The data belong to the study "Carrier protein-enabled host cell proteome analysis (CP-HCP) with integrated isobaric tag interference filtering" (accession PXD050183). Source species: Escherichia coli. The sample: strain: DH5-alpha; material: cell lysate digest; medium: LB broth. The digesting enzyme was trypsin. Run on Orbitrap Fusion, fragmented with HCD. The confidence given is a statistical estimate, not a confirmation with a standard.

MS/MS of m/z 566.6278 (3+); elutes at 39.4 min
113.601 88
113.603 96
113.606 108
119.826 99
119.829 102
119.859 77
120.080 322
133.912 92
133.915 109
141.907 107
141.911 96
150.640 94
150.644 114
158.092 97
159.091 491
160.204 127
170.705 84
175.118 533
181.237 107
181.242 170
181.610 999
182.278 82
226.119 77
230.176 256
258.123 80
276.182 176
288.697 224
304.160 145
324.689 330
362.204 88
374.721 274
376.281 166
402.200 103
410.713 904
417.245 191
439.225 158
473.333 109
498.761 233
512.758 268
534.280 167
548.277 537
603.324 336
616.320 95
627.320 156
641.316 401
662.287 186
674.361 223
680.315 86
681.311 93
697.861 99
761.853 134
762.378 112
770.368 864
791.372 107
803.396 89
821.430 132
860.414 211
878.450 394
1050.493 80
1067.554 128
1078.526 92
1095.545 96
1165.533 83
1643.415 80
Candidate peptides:
* [TMT6plex]-FRDGDGFAWIER: high
Modifications: a TMT 6/10/11-plex tag on the N-terminus | Chemical formula: C75[13C]4H113N20[15N]O21 | Precursor mass error: +5.4 ppm | Matched intensity: 51% | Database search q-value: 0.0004 | From protein: tRNA-modifying protein YgfZ (ygfZ, Q8XD41) | Protein's organism: Escherichia coli | Residues the ladder does not order: F1-R2, G4-D5
Assignments: 410.713 b5 2+ | 548.277 b8 2+ | 175.118 y1 | 159.091 imm. W | 641.316 b9 2+ | 878.450 y7 | 603.324 y4 | 324.689 b3 2+ | 120.080 imm. F | 512.758 b7 2+ | 674.361 y5 | 860.414 b6-NH3 | 417.245 y3 | 439.225 b6 2+ | 304.160 y2 | 821.430 y6 | 1067.554 a8 | 762.378 b11 2+ | 402.200 b5-NH3 2+ | 697.861 b10 2+ | 158.092 y1-NH3 | 1095.545 b8 | 1078.526 b8-NH3 | 803.396 b5-NH3 | 1165.533 y10 | 258.123 internal-AW | 1050.493 y9